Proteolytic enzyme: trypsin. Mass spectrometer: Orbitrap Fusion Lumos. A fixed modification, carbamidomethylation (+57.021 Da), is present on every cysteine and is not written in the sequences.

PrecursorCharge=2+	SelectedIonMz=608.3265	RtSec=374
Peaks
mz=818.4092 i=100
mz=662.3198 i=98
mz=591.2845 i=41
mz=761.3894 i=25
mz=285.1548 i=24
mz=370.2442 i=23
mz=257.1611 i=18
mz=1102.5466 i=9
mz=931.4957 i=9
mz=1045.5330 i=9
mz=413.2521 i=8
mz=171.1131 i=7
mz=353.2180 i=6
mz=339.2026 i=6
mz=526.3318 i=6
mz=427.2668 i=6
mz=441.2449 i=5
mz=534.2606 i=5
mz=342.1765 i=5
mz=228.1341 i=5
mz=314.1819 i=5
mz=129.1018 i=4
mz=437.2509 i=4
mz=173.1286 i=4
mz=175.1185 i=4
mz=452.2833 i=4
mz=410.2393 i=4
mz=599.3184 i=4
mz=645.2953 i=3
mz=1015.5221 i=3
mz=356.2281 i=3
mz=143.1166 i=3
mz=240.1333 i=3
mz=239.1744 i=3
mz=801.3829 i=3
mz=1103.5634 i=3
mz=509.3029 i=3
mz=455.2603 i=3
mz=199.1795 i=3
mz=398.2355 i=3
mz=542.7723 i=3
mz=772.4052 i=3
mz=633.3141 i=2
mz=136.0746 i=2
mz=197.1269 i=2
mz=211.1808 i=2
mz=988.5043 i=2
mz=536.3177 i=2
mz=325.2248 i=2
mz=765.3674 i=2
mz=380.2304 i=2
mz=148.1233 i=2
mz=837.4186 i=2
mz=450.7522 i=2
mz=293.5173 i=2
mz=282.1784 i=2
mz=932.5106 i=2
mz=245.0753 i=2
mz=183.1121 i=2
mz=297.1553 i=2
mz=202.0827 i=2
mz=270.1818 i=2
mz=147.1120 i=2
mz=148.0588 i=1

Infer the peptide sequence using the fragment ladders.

Precursor at m/z 608.3265 and 2+, hence neutral mass 1214.638 Da.

y ladder, read from the C-terminal end, beginning with water plus a proton (19.018):
y1 175.1185: +156.1007 = R
y ion 534.2606: +359.1421 = a gap of unknown composition
y ion 591.2845: +57.0239 = G
y ion 662.3198: +71.0353 = A
y ion 761.3894: +99.0696 = V
y ion 818.4092: +57.0198 = G
y ion 931.4957: +113.0865 = L/I
y ion 988.5043: +57.0086 = G
y ion 1045.5330: +57.0287 = G
y ion 1102.5466: +57.0136 = G
The last y ion falls 113.10 short of MH+, which corresponds to L/I

b series read N-terminus first; origin at a proton (1.007):
b2 171.1131: +170.1058 = tentatively A + V, or G + L/I, order unknown
b3 228.1341: +57.0210 = G
b4 285.1548: +57.0207 = G
b5 398.2355: +113.0807 = L/I
b6 455.2603: +57.0248 = G

That gives LGGGLGVAG[359.1421]R; these steps do not settle the rest. Mass does not tell L from I, so L stands for either.

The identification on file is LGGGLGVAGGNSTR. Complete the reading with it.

359.1421 = GNST (calculated 359.144)
Total: 1214.637 Da calculated, 1214.638 Da from the precursor.

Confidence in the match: confident
Identified fragments: 175.1185 -> y1, 534.2606 -> y5, 591.2845 -> y6, 662.3198 -> y7, 761.3894 -> y8, 818.4092 -> y9, 931.4957 -> y10, 988.5043 -> y11, 1045.5330 -> y12, 1102.5466 -> y13, 171.1131 -> b2, 228.1341 -> b3, 285.1548 -> b4, 398.2355 -> b5, 455.2603 -> b6, 645.2953 -> y7-NH3, 801.3829 -> y9-NH3, 542.7723 -> y13-H2O++, 380.2304 -> b5-H2O, 437.2509 -> b6-H2O, 536.3177 -> b7-H2O, 143.1166 -> a2, 257.1611 -> a4, 370.2442 -> a5, 427.2668 -> a6, 599.3184 -> precursor-H2O++, 202.0827 -> internal NS, 270.1818 -> internal LGV